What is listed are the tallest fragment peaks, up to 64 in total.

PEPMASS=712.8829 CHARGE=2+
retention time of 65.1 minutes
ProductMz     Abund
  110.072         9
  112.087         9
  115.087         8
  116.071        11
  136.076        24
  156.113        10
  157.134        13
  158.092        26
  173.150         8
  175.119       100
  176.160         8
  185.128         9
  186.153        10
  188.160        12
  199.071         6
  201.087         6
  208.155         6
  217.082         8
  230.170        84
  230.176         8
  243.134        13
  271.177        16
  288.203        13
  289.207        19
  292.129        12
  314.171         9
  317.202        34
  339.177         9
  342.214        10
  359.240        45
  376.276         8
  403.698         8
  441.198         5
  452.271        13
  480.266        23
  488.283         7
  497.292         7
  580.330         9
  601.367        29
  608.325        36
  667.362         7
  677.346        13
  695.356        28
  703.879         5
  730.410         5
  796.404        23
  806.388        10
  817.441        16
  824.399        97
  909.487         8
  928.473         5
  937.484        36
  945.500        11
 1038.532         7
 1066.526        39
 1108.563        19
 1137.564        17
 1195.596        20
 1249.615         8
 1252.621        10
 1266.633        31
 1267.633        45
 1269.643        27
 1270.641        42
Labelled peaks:
175.119: y(1)
288.203: y(2)
359.240: y(3)
488.283: y(4)
601.367: y(5)
730.410: y(6)
817.441: y(7)
945.500: y(8)
1108.563: y(9)
317.202: b(1)
480.266: b(2)
608.325: b(3)
695.356: b(4)
824.399: b(5)
937.484: b(6)
1066.526: b(7)
1137.564: b(8)
158.092: y(1)-NH3
271.177: y(2)-NH3
342.214: y(3)-NH3
928.473: y(8)-NH3
677.346: b(4)-H2O
806.388: b(5)-H2O
289.207: a(1)
452.271: a(2)
580.330: a(3)
667.362: a(4)
796.404: a(5)
909.487: a(6)
1038.532: a(7)
703.879: parent-H2O 2+
157.134: AL-CO internal
185.128: AL internal
199.071: SE-H2O internal
201.087: EA internal
217.082: SE internal
243.134: EL internal
292.129: YQ internal
314.171: LEA internal
112.087: R-NH3 immonium
136.076: Y immonium
230.170: tag ion
Best match: [TMT6plex]-SYQSELEALR, 99%
Modified residues: a TMT 6/10/11-plex tag on the N-terminus
Formula: C59[13C]4H102N15[15N]O21
Calculated mass: 1423.7510 Da
Error: +0.2 ppm
Matched intensity: 75%
Cleavages seen: 9 of 9
Protein: Periplakin (PPL, O60437)
Protein positions: 1211-1220
Measured neutral mass: 1423.751 Da
Residues the ladder does not order: none

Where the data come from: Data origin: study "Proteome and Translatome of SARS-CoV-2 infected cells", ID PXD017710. Organism of origin: Homo sapiens. Recorded for this sample: run type: fraction series; material: cells; fraction: 2. Enzymatic digestion was performed using trypsin. The instrument in this experiment was Q Exactive HF; ions were fragmented by HCD.